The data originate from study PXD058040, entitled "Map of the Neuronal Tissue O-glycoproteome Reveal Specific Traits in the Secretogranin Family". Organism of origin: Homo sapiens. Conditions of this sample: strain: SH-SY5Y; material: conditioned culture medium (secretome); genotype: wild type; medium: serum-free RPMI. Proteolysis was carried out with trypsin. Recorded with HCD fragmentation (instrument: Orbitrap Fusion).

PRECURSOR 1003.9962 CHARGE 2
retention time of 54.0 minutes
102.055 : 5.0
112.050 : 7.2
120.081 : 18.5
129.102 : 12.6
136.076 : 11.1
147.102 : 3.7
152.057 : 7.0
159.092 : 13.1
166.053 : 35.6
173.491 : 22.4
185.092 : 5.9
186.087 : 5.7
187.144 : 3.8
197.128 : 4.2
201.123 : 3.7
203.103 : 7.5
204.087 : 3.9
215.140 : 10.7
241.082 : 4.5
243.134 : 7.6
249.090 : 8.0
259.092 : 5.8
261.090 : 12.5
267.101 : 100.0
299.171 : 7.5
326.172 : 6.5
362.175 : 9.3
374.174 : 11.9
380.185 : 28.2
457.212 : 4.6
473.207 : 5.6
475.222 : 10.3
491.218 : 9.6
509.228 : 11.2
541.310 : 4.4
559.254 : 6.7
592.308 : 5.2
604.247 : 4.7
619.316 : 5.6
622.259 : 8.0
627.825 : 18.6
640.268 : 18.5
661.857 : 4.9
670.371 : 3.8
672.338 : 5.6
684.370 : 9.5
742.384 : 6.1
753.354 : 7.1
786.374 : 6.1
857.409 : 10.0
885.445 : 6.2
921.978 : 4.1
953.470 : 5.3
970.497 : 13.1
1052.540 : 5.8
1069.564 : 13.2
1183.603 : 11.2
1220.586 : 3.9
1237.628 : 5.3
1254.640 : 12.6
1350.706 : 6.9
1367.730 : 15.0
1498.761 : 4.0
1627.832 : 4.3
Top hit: ALKNNSNDIVNAIMELTM[Oxidation], probability 99%
Molecular formula: C83H143N23O30S2
Theoretical neutral mass: 2005.9813 Da
Backbone bonds with an ion: 12 of 17
Neutral mass: 2005.978 Da
Peak assignments:
- y2, 267.101
- y1, 166.053
- y3, 380.185
- b12^2, 627.825
- y5, 640.268
- b13, 1367.730
- b10, 1069.564
- b9, 970.497
- b12, 1254.640
- internal ME, 261.090
- internal IME, 374.174
- b11, 1183.603
- y4, 509.228
- internal LT, 215.140
- internal MELT, 475.222
- b8, 857.409
- y4-18, 491.218
- b13^2, 684.370
- y3-18, 362.175
- y2-18, 249.090
- y5-18, 622.259
- internal EL, 243.134
- internal NAI, 299.171
- y2-64, 203.103
- y6, 753.354
- b13-17, 1350.706
- b7, 742.384
- b10-17, 1052.540
- internal NA, 186.087
- b12-17^2, 619.316
- b9-17, 953.470
- b12-17, 1237.628
- b11^2, 592.308
- Imm-E, 102.055
- b5, 541.310
- internal LT-18, 197.128
- b14, 1498.761
- internal LT-28, 187.144